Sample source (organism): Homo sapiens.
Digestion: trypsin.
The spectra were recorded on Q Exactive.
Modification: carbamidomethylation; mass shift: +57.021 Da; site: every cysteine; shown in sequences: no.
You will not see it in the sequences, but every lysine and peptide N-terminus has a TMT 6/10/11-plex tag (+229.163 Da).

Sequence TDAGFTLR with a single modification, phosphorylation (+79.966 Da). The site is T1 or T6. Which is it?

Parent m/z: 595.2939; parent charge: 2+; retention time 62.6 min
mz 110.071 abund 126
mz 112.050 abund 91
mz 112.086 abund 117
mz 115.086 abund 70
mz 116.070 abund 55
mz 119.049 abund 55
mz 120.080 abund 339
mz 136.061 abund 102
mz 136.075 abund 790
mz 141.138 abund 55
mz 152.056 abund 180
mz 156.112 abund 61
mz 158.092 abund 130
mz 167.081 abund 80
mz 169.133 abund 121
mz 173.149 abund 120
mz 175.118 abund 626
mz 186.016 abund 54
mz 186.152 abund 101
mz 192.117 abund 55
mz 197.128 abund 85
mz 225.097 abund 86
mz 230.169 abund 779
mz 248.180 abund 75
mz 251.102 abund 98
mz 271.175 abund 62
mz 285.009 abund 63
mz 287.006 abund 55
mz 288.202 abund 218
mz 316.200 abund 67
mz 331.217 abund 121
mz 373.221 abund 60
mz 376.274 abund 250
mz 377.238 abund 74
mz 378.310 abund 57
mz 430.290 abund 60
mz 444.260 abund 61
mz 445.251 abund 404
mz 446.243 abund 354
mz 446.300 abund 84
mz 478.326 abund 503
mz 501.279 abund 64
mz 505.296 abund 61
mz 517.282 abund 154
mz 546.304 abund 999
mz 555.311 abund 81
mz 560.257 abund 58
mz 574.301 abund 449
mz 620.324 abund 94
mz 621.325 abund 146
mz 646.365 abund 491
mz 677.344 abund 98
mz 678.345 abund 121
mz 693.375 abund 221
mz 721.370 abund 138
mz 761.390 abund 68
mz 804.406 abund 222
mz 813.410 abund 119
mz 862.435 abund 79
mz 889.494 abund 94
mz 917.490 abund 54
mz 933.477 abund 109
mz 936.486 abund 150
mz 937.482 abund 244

The position is T6, as in TDAGFT[Phospho]LR. Compatible with b2 at 446.243, b3 at 517.282 and b4 at 574.301: T6. Not compatible: T1.

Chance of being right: 99%
Assignments:
546.304  precursor-H3PO4 2+
230.169  cleaved tag
175.118  y1
646.365  y6-H3PO4
574.301  b4
446.243  b2
120.080  F immonium
804.406  b6-H3PO4
693.375  a5
288.202  y2
517.282  b3
721.370  b5
158.092  y1-NH3
331.217  b1
112.086  R-NH3 immonium
761.390  y7-H3PO4
271.175  y2-NH3
917.490  b7-H3PO4